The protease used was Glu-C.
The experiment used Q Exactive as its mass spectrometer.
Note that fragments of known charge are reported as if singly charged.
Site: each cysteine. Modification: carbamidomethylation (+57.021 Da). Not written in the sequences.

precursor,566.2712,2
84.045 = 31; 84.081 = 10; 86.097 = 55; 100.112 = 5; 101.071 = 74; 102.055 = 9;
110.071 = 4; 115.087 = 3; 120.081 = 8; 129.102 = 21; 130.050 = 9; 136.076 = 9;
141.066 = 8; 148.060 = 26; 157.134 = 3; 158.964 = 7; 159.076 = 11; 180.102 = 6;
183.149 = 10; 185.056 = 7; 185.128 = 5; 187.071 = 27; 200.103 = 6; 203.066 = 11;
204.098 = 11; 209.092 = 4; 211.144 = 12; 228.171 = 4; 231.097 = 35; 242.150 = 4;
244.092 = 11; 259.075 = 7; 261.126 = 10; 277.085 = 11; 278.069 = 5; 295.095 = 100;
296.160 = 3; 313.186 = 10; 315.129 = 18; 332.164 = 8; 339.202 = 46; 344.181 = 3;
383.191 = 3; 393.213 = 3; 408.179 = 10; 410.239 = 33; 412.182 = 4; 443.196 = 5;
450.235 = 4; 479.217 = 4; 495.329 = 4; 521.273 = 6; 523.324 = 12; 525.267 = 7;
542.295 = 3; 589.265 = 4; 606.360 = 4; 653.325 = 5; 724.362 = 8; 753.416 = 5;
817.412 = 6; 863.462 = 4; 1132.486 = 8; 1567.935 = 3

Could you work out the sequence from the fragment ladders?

With a charge of 2+, the precursor at m/z 566.2712 amounts to 1130.528 Da as a neutral molecule.

y fragments, read from the C-terminus, starting with one water and one proton (19.018):
y1 148.060: +129.042 = E
y2 295.095: +147.035 = M(+15.99)
y3 408.179: +113.084 = L/I
y4 479.217: +71.038 = A
y(n) 817.412: +338.195 = a gap, not read here
End of the y ladder to MH+: 314.12 = possibly Q + W (order not shown)

Reading the b ions from the N-terminus, with a proton (1.007) as the start:
b(n) 187.071: +186.064 = possibly W, or A + D, or E + G (order not shown)
b(n) 315.129: +128.058 = Q
b(n) 412.182: +97.053 = P
b(n) 525.267: +113.085 = L/I
b(n) 653.325: +128.058 = Q
b(n) 724.362: +71.037 = A
Step from the last b ion to MH+ less water: 389.16 = a gap, not read here

Partial sequence: {186.064}QPLQALM[Oxidation]E. Mass does not tell L from I, so L stands for either.

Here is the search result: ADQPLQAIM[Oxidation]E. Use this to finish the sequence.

Gap 186.064 -> AD (186.064)
The peptide's calculated mass is 1130.528 Da.

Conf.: very strong, 99%
Peak identities: Imm-E-H2O at 84.045 | Imm-L/I at 86.097 | Imm-Q at 101.071 | Imm-E at 102.055 | y1-H2O at 130.050 | y1 at 148.060 | a2 at 159.076 | b2 at 187.071 | y2-CH4SO at 231.097 | y2-H2O at 277.085 | y2 at 295.095 | LQA internal at 313.186 | b3 at 315.129 | AIM[Oxidation] internal at 332.164 | QPL internal at 339.202 | y3-CH4SO at 344.181 | y3 at 408.179 | PLQA internal at 410.239 | b4 at 412.182 | y4 at 479.217 | PLQAI internal at 523.324 | b5 at 525.267 | y5-H2O at 589.265 | b6 at 653.325 | b7 at 724.362 | y7-CH4SO at 753.416 | y7 at 817.412